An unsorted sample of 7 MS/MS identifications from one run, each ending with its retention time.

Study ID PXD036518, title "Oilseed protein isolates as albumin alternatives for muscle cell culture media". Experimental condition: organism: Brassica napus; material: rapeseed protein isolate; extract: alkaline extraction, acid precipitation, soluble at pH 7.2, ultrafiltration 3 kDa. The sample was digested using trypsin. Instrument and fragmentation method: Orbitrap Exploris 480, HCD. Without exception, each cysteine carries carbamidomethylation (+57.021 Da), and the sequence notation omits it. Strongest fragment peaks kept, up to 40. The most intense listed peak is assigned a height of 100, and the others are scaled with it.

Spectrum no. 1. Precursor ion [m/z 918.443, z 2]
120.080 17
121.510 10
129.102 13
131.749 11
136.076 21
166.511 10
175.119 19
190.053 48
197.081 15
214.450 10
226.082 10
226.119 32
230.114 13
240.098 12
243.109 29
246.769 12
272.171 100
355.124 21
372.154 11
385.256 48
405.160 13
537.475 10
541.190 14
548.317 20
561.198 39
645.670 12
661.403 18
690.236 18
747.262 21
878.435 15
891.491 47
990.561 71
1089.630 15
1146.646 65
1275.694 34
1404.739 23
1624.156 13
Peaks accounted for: [(175.119, "y1"), (272.171, "y2"), (385.256, "y3"), (548.317, "y4"), (661.403, "y5"), (891.491, "y7"), (990.561, "y8"), (1089.630, "y9"), (1146.646, "y10"), (1275.694, "y11"), (1404.739, "y12"), (190.053, "b1"), (561.198, "b4"), (690.236, "b5"), (747.262, "b6"), (243.109, "int(QN)"), (372.154, "int(QNE)"), (136.076, "imm. Y")]
Proposed peptides:
- [Acetyl]-M[Oxidation]QNEEGVVTELYIPR | confident
RT (min): 62.0

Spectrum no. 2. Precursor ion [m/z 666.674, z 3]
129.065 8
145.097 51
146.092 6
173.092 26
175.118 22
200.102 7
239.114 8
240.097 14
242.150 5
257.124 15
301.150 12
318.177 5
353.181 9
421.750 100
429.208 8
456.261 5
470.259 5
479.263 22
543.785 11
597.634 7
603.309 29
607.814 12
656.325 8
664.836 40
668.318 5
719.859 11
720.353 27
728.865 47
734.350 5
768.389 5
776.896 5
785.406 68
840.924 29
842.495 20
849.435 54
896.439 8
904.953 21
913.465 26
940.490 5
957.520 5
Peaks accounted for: [(175.118, "y1"), (842.495, "y7"), (421.750, "y7(2+)"), (957.520, "y8"), (479.263, "y8(2+)"), (543.785, "y9(2+)"), (607.814, "y10(2+)"), (664.836, "y11(2+)"), (728.865, "y12(2+)"), (785.406, "y13(2+)"), (849.435, "y14(2+)"), (913.465, "y15(2+)"), (173.092, "b2"), (301.150, "b3"), (429.208, "b4"), (940.490, "y8-NH3"), (470.259, "y8-H2O(2+)"), (656.325, "y11-NH3(2+)"), (719.859, "y12-H2O(2+)"), (720.353, "y12-NH3(2+)"), (776.896, "y13-NH3(2+)"), (840.924, "y14-NH3(2+)"), (904.953, "y15-NH3(2+)"), (145.097, "a2"), (200.102, "int(AQ)"), (242.150, "int(QL)"), (257.124, "int(QQ)")]
Proposed peptides:
- TAQQLQNQEDNRGNIIR | confident
RT (min): 33.9

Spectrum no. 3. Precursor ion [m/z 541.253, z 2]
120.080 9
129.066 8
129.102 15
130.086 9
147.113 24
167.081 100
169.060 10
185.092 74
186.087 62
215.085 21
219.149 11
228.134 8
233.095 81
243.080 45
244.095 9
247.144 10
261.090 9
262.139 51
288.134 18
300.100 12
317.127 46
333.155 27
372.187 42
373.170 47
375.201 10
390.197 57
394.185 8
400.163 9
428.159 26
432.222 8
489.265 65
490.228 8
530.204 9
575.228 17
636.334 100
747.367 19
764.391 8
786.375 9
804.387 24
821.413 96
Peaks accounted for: [(147.113, "y1"), (262.139, "y2"), (390.197, "y3"), (489.265, "y4"), (636.334, "y5"), (764.391, "y6"), (821.413, "y7"), (261.090, "b2"), (129.102, "y1-H2O"), (130.086, "y1-NH3"), (372.187, "y3-H2O"), (373.170, "y3-NH3"), (747.367, "y6-NH3"), (804.387, "y7-NH3"), (243.080, "b2-H2O"), (300.100, "b3-H2O"), (428.159, "b4-H2O"), (575.228, "b5-H2O"), (233.095, "a2"), (186.087, "int(GQ)"), (219.149, "int(FV-CO)"), (228.134, "int(VQ)"), (244.095, "int(QD)"), (247.144, "int(FV)"), (317.127, "int(MGQ)"), (333.155, "int(GQF)"), (375.201, "int(QFV)"), (432.222, "int(GQFV)"), (490.228, "int(FVQD)"), (120.080, "imm. F")]
Proposed peptides:
- EMGQFVQDK | confident
RT (min): 36.7

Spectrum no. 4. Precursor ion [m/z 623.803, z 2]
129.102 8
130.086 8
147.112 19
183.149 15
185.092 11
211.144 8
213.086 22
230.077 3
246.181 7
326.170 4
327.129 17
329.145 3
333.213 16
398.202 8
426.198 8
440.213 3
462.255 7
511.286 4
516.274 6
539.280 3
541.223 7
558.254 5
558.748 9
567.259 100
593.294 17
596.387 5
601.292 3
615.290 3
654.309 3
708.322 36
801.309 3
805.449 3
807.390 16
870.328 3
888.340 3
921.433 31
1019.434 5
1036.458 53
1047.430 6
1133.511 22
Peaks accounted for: [(147.112, "y1"), (246.181, "y2"), (333.213, "y3"), (462.255, "y4"), (593.294, "y5"), (708.322, "y6"), (807.390, "y7"), (921.433, "y8"), (1036.458, "y9"), (1133.511, "y10"), (567.259, "y10(2+)"), (211.144, "b2"), (326.170, "b3"), (440.213, "b4"), (539.280, "b5"), (654.309, "b6"), (129.102, "y1-H2O"), (130.086, "y1-NH3"), (1019.434, "y9-NH3"), (558.254, "y10-H2O(2+)"), (558.748, "y10-NH3(2+)"), (183.149, "a2"), (511.286, "a5"), (615.290, "precursor-NH3(2+)"), (185.092, "int(PD-CO)"), (213.086, "int(PD)"), (230.077, "int(DN)"), (327.129, "int(PDN)"), (329.145, "int(DNV)"), (426.198, "int(PDNV)"), (541.223, "int(PDNVD)")]
Proposed peptides:
- LPDNVDMESVK | confident
RT (min): 41.7

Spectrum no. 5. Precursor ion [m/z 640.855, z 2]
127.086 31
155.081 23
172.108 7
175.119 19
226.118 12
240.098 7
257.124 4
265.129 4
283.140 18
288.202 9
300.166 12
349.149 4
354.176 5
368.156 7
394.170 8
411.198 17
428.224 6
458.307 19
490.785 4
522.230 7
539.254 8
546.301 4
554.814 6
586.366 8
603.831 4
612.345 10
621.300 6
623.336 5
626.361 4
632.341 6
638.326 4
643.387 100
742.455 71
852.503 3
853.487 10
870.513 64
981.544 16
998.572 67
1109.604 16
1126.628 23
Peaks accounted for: [(175.119, "y1"), (288.202, "y2"), (458.307, "y4"), (586.366, "y5"), (643.387, "y6"), (742.455, "y7"), (870.513, "y8"), (998.572, "y9"), (1126.628, "y10"), (612.345, "y11(2+)"), (155.081, "b2"), (283.140, "b3"), (411.198, "b4"), (539.254, "b5"), (638.326, "b6"), (626.361, "y6-NH3"), (853.487, "y8-NH3"), (981.544, "y9-NH3"), (1109.604, "y10-NH3"), (603.831, "y11-NH3(2+)"), (265.129, "b3-H2O"), (394.170, "b4-NH3"), (522.230, "b5-NH3"), (621.300, "b6-NH3"), (127.086, "a2"), (632.341, "precursor-NH3(2+)"), (226.118, "int(PQ)"), (257.124, "int(QQ)"), (354.176, "int(PQQ)")]
Proposed peptides:
- GPQQQVGQGIIR | confident
RT (min): 37.7

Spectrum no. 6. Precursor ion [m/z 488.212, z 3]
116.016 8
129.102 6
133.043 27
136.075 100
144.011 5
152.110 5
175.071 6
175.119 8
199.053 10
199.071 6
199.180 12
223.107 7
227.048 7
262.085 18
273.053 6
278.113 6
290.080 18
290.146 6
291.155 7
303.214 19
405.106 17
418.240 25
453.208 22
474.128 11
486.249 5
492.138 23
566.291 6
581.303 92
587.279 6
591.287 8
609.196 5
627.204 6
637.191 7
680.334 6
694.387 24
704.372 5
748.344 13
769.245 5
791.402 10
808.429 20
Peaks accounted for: [(303.214, "y2"), (152.110, "y2(2+)"), (418.240, "y3"), (581.303, "y4"), (291.155, "y4(2+)"), (694.387, "y5"), (808.429, "y6"), (486.249, "y7(2+)"), (587.279, "y9(2+)"), (290.080, "b2"), (405.106, "b3"), (492.138, "b4"), (769.245, "b6"), (129.102, "y1-H2O"), (791.402, "y6-NH3"), (474.128, "b4-H2O"), (637.191, "b5-H2O"), (133.043, "a1"), (262.085, "a2"), (278.113, "int(YN)"), (136.075, "imm. Y")]
Proposed peptides:
- CEDSYNIYDRK | confident
RT (min): 33.4

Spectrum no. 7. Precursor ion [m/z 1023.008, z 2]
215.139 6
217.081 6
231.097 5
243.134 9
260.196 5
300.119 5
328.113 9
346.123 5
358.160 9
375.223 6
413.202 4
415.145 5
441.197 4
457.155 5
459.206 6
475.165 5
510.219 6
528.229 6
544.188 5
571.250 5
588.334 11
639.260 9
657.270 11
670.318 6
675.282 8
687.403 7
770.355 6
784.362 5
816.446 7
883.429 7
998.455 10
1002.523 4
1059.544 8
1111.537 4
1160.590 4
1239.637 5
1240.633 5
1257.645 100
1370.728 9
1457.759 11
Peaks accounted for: [(260.196, "y2"), (375.223, "y3"), (588.334, "y5"), (687.403, "y6"), (816.446, "y7"), (1002.523, "y8"), (1059.544, "y9"), (1160.590, "y10"), (1257.645, "y11"), (1370.728, "y12"), (1457.759, "y13"), (243.134, "b2"), (358.160, "b3"), (459.206, "b4"), (675.282, "b6"), (1239.637, "y11-H2O"), (441.197, "b4-H2O"), (657.270, "b6-H2O"), (770.355, "b7-H2O"), (215.139, "a2"), (217.081, "int(DT)"), (231.097, "int(TE)"), (328.113, "int(EDT-H2O)"), (346.123, "int(EDT)"), (475.165, "int(EDTE)"), (571.250, "int(PTGWE)"), (670.318, "int(PTGWEV)"), (1240.633, "y11-H2O isotope")]
Proposed peptides:
- IEDTESLPTGWEVNVDLK | confident
RT (min): 58.6